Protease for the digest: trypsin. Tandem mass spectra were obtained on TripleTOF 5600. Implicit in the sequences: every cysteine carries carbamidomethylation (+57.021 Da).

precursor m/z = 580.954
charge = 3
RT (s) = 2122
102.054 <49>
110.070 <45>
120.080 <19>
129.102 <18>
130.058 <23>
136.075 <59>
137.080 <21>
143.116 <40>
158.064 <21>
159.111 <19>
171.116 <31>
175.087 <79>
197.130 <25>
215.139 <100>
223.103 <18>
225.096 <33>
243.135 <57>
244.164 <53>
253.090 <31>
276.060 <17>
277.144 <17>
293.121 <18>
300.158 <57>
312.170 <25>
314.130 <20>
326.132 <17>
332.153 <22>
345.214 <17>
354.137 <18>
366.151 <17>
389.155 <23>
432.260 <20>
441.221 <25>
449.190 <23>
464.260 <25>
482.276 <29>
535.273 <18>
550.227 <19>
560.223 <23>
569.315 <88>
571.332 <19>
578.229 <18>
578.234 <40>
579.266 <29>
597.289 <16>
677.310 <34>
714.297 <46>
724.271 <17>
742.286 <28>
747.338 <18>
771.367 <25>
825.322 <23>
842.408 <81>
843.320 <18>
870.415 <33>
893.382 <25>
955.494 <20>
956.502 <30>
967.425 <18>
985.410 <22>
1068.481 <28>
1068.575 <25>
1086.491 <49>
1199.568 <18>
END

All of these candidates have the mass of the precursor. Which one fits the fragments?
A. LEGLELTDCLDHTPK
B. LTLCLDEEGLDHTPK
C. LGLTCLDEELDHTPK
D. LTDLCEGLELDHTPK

A.

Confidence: 0.99
Annotated peaks: [(244.164, "y2"), (345.214, "y3"), (482.276, "y4"), (597.289, "y5"), (870.415, "y7"), (1086.491, "y9"), (1199.568, "y10"), (243.135, "b2"), (300.158, "b3"), (129.102, "y1-H2O"), (464.260, "y4-H2O"), (967.425, "y8-H2O"), (1068.481, "y9-H2O"), (215.139, "a2"), (102.054, "immonium E"), (110.070, "immonium H")]